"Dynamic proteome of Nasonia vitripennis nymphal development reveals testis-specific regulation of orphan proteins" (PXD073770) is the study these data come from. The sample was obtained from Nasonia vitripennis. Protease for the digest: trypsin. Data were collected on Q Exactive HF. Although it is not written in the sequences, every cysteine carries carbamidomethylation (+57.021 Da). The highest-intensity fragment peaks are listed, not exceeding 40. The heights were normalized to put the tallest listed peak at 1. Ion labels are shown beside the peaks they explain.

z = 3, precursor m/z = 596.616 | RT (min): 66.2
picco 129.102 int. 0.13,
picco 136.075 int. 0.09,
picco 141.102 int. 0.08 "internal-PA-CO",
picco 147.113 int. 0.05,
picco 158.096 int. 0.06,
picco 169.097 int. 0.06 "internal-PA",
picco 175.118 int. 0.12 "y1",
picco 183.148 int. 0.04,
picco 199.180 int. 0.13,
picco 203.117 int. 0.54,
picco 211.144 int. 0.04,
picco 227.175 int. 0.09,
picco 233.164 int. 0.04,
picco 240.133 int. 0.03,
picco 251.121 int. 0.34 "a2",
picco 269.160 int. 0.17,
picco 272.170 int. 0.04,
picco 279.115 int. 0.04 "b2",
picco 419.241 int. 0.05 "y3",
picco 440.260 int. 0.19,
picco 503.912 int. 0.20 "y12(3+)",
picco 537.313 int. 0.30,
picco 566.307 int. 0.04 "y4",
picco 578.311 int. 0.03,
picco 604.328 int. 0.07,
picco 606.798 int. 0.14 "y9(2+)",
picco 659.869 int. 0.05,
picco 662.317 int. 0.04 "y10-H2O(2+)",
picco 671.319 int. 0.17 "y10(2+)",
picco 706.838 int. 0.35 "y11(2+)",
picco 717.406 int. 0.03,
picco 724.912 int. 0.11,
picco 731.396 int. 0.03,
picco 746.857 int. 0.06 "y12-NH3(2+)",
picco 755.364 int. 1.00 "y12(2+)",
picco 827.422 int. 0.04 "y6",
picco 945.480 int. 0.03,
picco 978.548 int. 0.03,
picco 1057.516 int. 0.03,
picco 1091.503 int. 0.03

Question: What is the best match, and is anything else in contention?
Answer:
* FMPAENRDNFFIMR: 99%